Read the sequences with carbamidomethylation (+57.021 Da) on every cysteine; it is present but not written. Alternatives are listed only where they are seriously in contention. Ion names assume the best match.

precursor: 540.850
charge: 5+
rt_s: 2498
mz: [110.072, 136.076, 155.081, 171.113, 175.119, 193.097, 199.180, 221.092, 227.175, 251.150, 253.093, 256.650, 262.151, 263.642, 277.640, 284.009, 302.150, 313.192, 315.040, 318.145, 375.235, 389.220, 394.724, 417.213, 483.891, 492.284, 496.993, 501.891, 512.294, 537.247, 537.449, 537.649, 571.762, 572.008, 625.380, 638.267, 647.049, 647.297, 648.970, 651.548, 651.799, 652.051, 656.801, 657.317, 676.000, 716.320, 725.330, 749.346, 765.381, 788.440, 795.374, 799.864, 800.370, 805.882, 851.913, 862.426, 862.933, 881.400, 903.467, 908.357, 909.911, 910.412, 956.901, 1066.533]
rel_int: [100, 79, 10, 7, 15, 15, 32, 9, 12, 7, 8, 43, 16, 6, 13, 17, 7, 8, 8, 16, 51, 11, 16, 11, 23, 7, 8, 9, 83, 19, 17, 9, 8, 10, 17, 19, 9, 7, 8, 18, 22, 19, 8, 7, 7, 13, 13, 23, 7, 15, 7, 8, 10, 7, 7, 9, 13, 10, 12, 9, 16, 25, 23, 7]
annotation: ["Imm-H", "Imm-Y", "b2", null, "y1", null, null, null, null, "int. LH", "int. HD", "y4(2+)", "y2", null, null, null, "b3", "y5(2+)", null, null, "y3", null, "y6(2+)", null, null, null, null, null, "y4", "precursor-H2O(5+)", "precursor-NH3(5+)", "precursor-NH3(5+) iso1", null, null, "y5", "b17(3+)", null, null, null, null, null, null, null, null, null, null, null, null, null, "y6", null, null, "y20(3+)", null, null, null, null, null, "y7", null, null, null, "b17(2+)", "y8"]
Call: PGFVHSDGTISHHDM[Oxidation]YDYLHLSR
Certainty: strong, 85%
Modified residues: oxidation on M15
Calculated mass: 2699.2187 Da
Matched intensity: 54%
Cleavages seen: 10 of 22
Measured neutral mass: 2699.214 Da

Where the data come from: The sample originates from Homo sapiens. Frag. method: HCD.